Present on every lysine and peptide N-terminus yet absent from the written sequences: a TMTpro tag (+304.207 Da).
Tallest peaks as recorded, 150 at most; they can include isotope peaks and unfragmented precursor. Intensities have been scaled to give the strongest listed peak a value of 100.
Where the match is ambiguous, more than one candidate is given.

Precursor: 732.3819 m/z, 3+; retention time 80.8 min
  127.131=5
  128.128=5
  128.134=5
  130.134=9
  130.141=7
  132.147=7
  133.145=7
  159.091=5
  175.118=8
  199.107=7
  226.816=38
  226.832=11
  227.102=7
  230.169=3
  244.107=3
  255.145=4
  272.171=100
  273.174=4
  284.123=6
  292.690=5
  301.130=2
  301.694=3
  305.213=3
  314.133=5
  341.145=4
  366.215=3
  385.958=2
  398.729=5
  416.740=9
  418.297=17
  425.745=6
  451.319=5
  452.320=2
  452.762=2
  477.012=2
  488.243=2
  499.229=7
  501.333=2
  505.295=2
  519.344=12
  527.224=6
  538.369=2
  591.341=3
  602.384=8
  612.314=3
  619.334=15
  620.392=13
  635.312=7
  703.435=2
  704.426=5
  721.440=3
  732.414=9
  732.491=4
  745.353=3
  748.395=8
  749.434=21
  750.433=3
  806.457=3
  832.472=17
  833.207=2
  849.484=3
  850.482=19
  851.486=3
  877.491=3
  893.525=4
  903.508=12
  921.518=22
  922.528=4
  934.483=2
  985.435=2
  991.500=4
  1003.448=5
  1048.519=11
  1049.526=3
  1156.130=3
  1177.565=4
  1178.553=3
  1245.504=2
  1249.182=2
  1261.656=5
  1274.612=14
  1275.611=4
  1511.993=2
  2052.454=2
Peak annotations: 175.118 y1+, 272.171 y2+, 488.243 y4+, 635.312 y5+, 748.395 y6+, 934.483 y7+, 991.500 y8+, 1048.519 y9+, 1177.565 y10+, 1274.612 y11+, 418.297 b1+, 519.344 b2+, 620.392 b3+, 749.434 b4+, 850.482 b5+, 921.518 b6+, 1261.656 b10+, 255.145 y2-NH3+, 501.333 b2-H2O+, 602.384 b3-H2O+, 832.472 b5-H2O+, 903.508 b6-H2O+, 721.440 a4+, 893.525 a6+, 199.107 int(PE-CO), 227.102 int(PE), 244.107 int(GW), 284.123 int(PEG), 301.130 int(GGW), 314.133 int(TDP), 341.145 int(PEGG), 527.224 int(PEGGW), 159.091 Imm-W, 305.213 whole tag, 127.131 tag reporter, 128.128 tag reporter, 128.134 tag reporter, 130.134 tag reporter, 130.141 tag reporter, 132.147 tag reporter, 133.145 tag reporter, 273.174 y2+ M+1, 750.433 b4+ M+1, 851.486 b5+ M+1, 922.528 b6+ M+1, 1049.526 y9+ M+1, 1275.611 y11+ M+1
Sequence: ITTETAPEGGWIFTDPR
Posterior probability: 0.99
Modifications: only the fixed ones
Calculated monoisotopic mass: 2194.1231 Da
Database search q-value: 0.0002
Taxon: Bdellovibrio bacteriovorus
Observed mass: 2194.124 Da

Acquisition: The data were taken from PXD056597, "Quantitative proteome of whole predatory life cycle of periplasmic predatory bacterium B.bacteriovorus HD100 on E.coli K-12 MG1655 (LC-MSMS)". The sample was prepared from Bdellovibrio bacteriovorus HD100. The sample: strain: HD100 and K-12 MG1655; material: cell pellet; genotype: wild type; medium: Ca/HEPES buffer. Enzymatic digestion was performed using trypsin. Acquisition instrument: Orbitrap Fusion Lumos.